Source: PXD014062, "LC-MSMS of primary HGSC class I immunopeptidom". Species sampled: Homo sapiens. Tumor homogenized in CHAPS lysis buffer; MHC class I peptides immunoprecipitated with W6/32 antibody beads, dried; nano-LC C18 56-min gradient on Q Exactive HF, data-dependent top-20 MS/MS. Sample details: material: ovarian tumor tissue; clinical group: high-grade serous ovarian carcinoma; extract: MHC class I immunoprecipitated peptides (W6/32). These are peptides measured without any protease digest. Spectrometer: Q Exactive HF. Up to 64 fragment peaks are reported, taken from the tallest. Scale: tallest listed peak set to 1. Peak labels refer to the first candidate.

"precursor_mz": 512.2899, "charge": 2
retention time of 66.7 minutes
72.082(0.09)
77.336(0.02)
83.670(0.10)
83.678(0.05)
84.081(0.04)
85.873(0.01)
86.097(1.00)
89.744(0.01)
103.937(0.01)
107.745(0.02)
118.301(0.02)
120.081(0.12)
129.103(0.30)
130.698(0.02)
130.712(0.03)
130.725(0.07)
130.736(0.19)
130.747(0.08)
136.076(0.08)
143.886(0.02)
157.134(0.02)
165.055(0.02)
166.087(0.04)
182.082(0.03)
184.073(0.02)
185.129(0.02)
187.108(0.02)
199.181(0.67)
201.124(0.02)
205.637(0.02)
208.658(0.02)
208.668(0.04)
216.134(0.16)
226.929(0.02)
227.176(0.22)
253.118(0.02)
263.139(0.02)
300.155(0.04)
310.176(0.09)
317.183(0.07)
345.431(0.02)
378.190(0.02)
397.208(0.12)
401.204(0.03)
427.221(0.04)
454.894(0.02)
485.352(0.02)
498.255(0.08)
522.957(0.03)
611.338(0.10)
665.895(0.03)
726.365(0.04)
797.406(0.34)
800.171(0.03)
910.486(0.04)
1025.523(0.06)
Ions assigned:
  182.082 y1
  310.176 y2
  397.208 y3
  498.255 y4
  611.338 y5
  726.365 y6
  797.406 y7
  910.486 y8
  227.176 b2
  199.181 a2
  157.134 internal-LA-28
  185.129 internal-LA
  216.134 internal-SK
  300.155 internal-LAD
  317.183 internal-TSK
  401.204 internal-ADIT
  84.081 K-17 immonium
  86.097 L/I immonium
  136.076 Y immonium
Call: LLADITSKY - 99%
Formula: C47H78N10O15; Calculated monoisotopic mass: 1022.5648 Da; Precursor mass error: +0.4 ppm; Neutral mass: 1022.565 Da; Order taken from the database: none